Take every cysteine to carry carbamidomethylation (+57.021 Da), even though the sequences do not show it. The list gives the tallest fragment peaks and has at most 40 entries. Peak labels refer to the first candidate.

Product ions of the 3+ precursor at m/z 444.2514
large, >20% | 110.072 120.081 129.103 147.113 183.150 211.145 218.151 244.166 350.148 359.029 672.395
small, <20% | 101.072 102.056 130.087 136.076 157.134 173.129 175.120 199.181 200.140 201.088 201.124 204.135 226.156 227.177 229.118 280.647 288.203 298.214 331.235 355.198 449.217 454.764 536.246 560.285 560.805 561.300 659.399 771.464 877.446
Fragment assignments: 147.113 [y1]; 244.166 [y2]; 672.395 [y6]; 771.464 [y7]; 454.764 [y8++]; 560.805 [y10++]; 211.145 [b2]; 560.285 [b5]; 280.647 [b5++]; 129.103 [y1-H2O]; 130.087 [y1-NH3]; 226.156 [y2-H2O]; 355.198 [y3-H2O]; 183.150 [a2]; 173.129 [int(SI-CO)]; 201.124 [int(SI)]; 229.118 [int(VE)]; 350.148 [int(PDH)]; 449.217 [int(PDHV)]; 536.246 [int(PDHVS)]; 102.056 [imm. E]; 110.072 [imm. H]
Peptide matches:
- PLPDHVSIVEPK	99%
Modifications: none
Molecular formula: C61H99N15O18
Backbone bonds with an ion: 6 of 11
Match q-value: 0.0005
From protein: Small ribosomal subunit protein uS3 (RPS3, P23396)
Protein positions: 203-214
Stretches of unproven order: P1-L2, P3-D4, S7-E10

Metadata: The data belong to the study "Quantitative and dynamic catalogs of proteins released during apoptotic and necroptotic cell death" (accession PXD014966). The biological material was derived from Homo sapiens. Recorded for this sample: time: 1 h; method: label-free. Proteolysis was carried out with trypsin. MS/MS fragmentation: HCD.